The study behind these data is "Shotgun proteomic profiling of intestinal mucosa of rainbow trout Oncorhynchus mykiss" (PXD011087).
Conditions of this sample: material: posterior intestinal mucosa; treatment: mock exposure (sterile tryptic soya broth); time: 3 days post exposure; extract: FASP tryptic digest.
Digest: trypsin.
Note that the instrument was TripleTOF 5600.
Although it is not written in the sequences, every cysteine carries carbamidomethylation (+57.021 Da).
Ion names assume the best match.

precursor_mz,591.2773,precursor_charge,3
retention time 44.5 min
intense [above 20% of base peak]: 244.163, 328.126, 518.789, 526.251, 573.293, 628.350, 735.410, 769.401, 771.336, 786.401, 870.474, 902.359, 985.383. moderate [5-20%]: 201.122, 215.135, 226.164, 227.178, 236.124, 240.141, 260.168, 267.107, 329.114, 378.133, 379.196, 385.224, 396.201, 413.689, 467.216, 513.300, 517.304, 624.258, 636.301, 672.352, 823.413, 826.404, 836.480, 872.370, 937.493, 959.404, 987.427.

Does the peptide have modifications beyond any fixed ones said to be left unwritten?
Nope.

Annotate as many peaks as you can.
  201.122 a2
  244.163 y2
  573.293 y5
  624.258 b5
  672.352 y6
  769.401 y7
  771.336 b6
  902.359 b7
  985.383 b8-H2O

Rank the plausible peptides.
VEEHEFMTPVEEAPK
P(correct): 0.99
Runners-up: none close

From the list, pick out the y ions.
y2, y5, y6 and y7.